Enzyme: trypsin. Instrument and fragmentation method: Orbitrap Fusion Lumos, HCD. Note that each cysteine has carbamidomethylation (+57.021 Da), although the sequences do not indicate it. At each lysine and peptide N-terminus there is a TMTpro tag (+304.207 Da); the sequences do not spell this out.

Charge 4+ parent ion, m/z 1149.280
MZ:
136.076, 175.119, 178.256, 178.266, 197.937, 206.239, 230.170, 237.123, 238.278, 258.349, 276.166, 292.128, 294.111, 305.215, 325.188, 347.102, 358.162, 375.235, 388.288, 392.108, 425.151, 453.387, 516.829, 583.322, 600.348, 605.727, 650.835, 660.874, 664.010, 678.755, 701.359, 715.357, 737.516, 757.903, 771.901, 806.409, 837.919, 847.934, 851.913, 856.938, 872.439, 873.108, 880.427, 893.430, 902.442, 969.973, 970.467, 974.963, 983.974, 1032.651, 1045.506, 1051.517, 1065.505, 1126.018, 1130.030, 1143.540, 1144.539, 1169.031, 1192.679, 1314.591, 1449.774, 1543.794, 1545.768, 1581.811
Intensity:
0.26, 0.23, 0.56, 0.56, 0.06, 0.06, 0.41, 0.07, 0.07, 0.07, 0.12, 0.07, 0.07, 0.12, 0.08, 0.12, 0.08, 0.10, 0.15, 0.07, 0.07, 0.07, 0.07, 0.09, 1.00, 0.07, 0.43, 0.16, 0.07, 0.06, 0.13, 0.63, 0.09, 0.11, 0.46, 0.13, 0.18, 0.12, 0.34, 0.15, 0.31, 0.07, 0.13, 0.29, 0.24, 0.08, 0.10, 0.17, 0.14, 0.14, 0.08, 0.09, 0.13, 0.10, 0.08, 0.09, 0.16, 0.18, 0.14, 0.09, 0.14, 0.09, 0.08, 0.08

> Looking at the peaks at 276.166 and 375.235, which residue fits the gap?
The observed gap, 99.069, agrees with the residue mass of valine (V), 99.068.

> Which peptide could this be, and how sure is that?
KCQCDELCTYYQSCCADYMEQCKPQVTR
ID confidence: almost certain, 99%

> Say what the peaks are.
175.119 -> y1+; 276.166 -> y2+; 375.235 -> y3+; 600.348 -> y5+; 1032.651 -> y6+; 516.829 -> y6++; 1192.679 -> y7+; 660.874 -> y8++; 1449.774 -> y9+; 872.439 -> y11++; 1045.506 -> y14++; 1169.031 -> y16++; 1314.591 -> y18++; 737.516 -> b1+; 650.835 -> b5++; 715.357 -> b6++; 771.901 -> b7++; 851.913 -> b8++; 902.442 -> b9++; 983.974 -> b10++; 1065.505 -> b11++; 583.322 -> y5-NH3+; 893.430 -> b9-H2O++; 974.963 -> b10-H2O++; 292.128 -> int. YQ; 325.188 -> int. PQV; 347.102 -> int. CAD; 358.162 -> int. DEL; 392.108 -> int. CCA; 425.151 -> int. CTY; 136.076 -> immonium Y; 305.215 -> whole tag

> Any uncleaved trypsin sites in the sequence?
The sequence shows 1: after K1.

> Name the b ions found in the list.
b1, b5, b6, b7, b8, b9, b10 and b11.

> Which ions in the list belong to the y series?
y1, y2, y3, y5, y6, y7, y8, y9, y11, y14, y16 and y18.

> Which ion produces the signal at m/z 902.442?
m/z 902.442 is due to b9++, that is, the first 9 residues (KCQCDELCT), charge 2+.